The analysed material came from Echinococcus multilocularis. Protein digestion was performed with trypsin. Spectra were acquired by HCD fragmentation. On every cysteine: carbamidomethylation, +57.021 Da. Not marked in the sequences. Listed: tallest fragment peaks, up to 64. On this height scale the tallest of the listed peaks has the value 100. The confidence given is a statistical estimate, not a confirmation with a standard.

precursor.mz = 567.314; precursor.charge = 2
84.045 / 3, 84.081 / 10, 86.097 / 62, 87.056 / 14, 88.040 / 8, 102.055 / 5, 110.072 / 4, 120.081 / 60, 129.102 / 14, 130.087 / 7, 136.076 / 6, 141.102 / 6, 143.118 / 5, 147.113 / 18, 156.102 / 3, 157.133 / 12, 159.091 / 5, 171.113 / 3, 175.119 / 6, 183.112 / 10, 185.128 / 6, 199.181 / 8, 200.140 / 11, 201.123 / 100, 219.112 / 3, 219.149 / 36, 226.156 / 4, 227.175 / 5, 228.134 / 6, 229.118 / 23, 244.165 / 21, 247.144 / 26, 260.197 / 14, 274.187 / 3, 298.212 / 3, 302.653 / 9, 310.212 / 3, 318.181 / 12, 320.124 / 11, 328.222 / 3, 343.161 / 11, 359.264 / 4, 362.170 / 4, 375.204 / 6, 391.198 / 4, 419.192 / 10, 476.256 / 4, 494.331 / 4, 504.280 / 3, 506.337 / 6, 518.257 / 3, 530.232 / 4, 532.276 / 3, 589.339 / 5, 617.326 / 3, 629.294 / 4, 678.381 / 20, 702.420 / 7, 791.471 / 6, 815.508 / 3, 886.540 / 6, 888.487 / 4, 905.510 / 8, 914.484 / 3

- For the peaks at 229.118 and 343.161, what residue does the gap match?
  The gap is 114.043, which matches asparagine (N), residue mass 114.043.

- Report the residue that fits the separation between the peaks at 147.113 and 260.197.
  Observed difference: 113.084. Matching residue: leucine or isoleucine (L/I). Residue mass: 113.084.

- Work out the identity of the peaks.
  y1 +K 147.113 | y2 +I 260.197 | y3 +V 359.264 | y4 +F 506.337 | y6 +GD 678.381 | y7 +L 791.471 | y8 +N 905.510 | b2 +DL 229.118 | b3 +N 343.161 | y1-H2O 129.102 | y1-NH3 130.087 | y8-NH3 888.487 | a1 88.040 | a2 201.123 | LG-CO internal 143.118 | LG internal 171.113 | LN-CO internal 200.140 | FV-CO internal 219.149 | LN internal 228.134 | FV internal 247.144 | GDF internal 320.124 | DFV internal 362.170 | GDFV internal 419.192 | K-NH3 immonium 84.081 | L/I immonium 86.097 | N immonium 87.056 | F immonium 120.081

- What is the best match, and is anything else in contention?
  DLNLGDFVIK
Probability: 99%

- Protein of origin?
  histidine--tRNA ligase (EmuJ_001008100, A0A068YCT0), residues 198 to 207.